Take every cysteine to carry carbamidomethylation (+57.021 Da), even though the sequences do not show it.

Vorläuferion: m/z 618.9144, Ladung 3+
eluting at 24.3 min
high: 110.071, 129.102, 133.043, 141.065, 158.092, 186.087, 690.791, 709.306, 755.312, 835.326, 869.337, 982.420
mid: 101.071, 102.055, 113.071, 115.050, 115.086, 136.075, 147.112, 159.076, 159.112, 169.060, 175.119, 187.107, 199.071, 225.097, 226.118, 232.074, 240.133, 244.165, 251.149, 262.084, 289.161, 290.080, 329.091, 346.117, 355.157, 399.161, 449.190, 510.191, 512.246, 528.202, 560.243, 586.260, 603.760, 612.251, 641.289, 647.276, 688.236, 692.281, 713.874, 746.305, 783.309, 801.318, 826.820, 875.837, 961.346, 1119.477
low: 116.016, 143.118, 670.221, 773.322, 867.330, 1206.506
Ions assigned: [(175.12, "y1"), (289.16, "y2"), (449.19, "y3"), (225.10, "y3(2+)"), (612.25, "y4"), (709.31, "y5"), (355.16, "y5(2+)"), (869.34, "y6"), (982.42, "y7"), (1119.48, "y8"), (560.24, "y8(2+)"), (1206.51, "y9"), (603.76, "y9(2+)"), (647.28, "y10(2+)"), (690.79, "y11(2+)"), (755.31, "y12(2+)"), (835.33, "y13(2+)"), (186.09, "b2"), (346.12, "b3"), (692.28, "y5-NH3"), (746.31, "y12-H2O(2+)"), (826.82, "y13-NH3(2+)"), (169.06, "b2-NH3"), (329.09, "b3-NH3"), (158.09, "a2"), (232.07, "int. AC"), (251.15, "int. HI"), (262.08, "int. CE-CO"), (290.08, "int. CE"), (399.16, "int. SSSH"), (102.06, "imm. E"), (110.07, "imm. H"), (133.04, "imm. C(cam)"), (136.08, "imm. Y")]
Ranked matches: {"NACESSSHICPYCNR": 0.99}
PTMs: only the fixed ones
Molecular formula: C72H111N25O27S3
Theoretical neutral mass: 1853.7243 Da
Precursor error: -1.6 ppm
Intensity explained: 71%
Bonds covered: 13 of 14
Protein: PR domain zinc finger protein 2 (PRDM2, Q13029)
Protein positions: 1448-1462
Species: Homo sapiens
Order not shown by the fragments: N1-A2

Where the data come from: Taxonomy: Homo sapiens. Sample details: method: strong cation exchange fractionation; extract: strong cation exchange peptide fraction; fraction: SCX fraction 5. The protein sample was treated with trypsin for digestion. Precursors were fragmented using HCD.